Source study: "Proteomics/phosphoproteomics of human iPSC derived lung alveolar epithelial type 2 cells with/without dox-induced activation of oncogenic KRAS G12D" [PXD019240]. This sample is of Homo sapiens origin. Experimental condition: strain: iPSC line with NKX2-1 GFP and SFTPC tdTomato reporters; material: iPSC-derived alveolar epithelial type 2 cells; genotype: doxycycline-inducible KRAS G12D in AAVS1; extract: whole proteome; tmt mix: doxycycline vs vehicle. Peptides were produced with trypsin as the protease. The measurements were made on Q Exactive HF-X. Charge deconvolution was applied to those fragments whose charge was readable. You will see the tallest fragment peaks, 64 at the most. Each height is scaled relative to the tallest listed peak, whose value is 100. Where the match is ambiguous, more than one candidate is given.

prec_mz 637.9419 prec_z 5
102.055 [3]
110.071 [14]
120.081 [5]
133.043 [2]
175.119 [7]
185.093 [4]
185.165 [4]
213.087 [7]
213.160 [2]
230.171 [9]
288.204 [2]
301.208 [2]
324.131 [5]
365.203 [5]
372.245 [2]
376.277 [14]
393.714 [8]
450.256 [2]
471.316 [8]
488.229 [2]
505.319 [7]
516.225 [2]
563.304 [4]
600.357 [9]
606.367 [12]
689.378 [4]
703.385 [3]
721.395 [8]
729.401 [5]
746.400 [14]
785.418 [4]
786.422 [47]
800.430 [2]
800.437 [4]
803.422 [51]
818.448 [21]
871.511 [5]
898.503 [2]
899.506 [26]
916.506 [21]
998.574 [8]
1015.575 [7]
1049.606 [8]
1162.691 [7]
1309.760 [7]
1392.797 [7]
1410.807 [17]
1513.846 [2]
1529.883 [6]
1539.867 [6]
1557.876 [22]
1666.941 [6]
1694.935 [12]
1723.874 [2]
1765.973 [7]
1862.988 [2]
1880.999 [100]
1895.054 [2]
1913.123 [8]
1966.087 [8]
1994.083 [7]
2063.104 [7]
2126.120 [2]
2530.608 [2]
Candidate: (+229.16)-AFDEK(+229.16)LFTFHADIC(+57.02)TLPDTEK(+229.16)
Confidence: 0.99
Elemental formula: C137[13C]12H228N29[15N]3O42S | Monoisotopic mass: 3184.6723 Da | Error: +0.2 ppm | Bonds covered: 16 of 20 | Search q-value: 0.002 | Protein's organism: Bos taurus | Measured neutral mass: 3184.673 Da
Explained peaks:
376.28 y1
505.32 y2
606.37 y3
721.40 y4
818.45 y5
301.21 b1
563.30 b3
1049.61 b5
1162.69 b6
1309.76 b7
1410.81 b8
1557.88 b9
1694.94 b10
1765.97 b11
1881.00 b12
1994.08 b13
703.39 y4-H2O
800.44 y5-H2O
1392.80 b8-H2O
1539.87 b9-H2O
1862.99 b12-H2O
1529.88 a9
1666.94 a10
1966.09 a13
185.09 internal PD-CO
213.09 internal PD
324.13 internal HAD
102.06 imm. E
110.07 imm. H
120.08 imm. F
133.04 imm. C(cam)
230.17 intact tag